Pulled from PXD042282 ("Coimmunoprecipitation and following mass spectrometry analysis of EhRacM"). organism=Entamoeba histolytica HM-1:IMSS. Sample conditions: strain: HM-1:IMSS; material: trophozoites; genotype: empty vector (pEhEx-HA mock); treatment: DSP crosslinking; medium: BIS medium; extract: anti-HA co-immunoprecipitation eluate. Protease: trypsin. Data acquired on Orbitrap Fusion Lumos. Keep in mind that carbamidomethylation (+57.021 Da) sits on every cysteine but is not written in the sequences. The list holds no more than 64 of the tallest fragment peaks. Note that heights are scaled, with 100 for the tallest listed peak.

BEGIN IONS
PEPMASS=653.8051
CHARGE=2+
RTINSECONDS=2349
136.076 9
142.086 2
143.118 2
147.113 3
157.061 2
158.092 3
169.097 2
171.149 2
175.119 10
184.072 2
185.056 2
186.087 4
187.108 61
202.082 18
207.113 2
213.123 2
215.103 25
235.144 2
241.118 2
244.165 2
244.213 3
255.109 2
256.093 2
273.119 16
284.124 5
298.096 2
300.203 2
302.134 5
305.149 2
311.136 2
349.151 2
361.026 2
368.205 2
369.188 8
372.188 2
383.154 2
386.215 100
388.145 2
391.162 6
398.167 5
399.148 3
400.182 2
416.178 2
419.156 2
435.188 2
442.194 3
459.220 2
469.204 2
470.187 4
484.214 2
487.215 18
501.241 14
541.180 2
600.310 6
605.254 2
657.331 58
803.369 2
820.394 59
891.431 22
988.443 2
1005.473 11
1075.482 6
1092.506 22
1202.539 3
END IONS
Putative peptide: DVSNAYGVDPNR
Confidence: 99%
Mods: none | Molecular formula: C54H83N17O21 | Error: +0.5 ppm | Intensity explained: 89% | Order not shown by the fragments: D1-V2, P10-N11
Assigned peaks:
136.08	immonium Y
158.09	y1-NH3
175.12	y1
184.07	SN-H2O internal
186.09	NA internal
187.11	a2
202.08	SN internal
215.10	b2
255.11	SNA-H2O internal
273.12	SNA internal
284.12	b3-H2O
302.13	b3
349.15	NAY internal
368.21	y3-H2O
369.19	y3-NH3
372.19	VSNA internal
386.22	y3
398.17	b4-H2O
399.15	b4-NH3
416.18	b4
435.19	YGVD internal
459.22	a5
469.20	b5-H2O
470.19	b5-NH3
484.21	y4-NH3
487.22	b5
501.24	y4
600.31	y5
657.33	y6
803.37	y7-NH3
820.39	y7
891.43	y8
988.44	y9-NH3
1005.47	y9
1075.48	y10-NH3
1092.51	y10